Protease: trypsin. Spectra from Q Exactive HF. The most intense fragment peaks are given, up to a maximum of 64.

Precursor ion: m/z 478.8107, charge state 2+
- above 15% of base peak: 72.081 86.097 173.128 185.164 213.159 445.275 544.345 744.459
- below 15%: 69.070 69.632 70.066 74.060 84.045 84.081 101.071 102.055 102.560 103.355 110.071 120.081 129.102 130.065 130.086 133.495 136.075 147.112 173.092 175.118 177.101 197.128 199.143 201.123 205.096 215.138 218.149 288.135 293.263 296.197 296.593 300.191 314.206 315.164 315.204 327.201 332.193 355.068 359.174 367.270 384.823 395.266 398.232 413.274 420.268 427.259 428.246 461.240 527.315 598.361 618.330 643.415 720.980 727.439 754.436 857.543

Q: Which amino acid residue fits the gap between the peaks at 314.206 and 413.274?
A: Gap: 99.068 | Match: valine (V) | Residue mass: 99.068

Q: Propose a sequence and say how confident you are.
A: VITVVLNAK (near certain)

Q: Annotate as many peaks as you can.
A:
mz,ion
72.081,immonium V
74.060,immonium T
84.081,immonium K-NH3
86.097,immonium L/I
129.102,y1-H2O
130.086,y1-NH3
147.112,y1
185.164,a2
197.128,int IT-H2O
199.143,int VV
201.123,y2-NH3
213.159,b2
215.138,int IT
218.149,y2
296.197,b3-H2O
300.191,int TVV
314.206,b3
315.164,y3-NH3
327.201,int VLN
332.193,y3
395.266,b4-H2O
413.274,b4
420.268,y8-H2O 2+
428.246,y4-NH3
445.275,y4
527.315,y5-NH3
544.345,y5
643.415,y6
727.439,y7-NH3
744.459,y7
857.543,y8

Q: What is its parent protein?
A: serine-type D-Ala-D-Ala carboxypeptidase (BATR1942_18660, A0ABM5M3G3), residues 278 to 286.

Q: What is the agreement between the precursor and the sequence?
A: +0.2 ppm, based on a calculated m/z of 478.8106.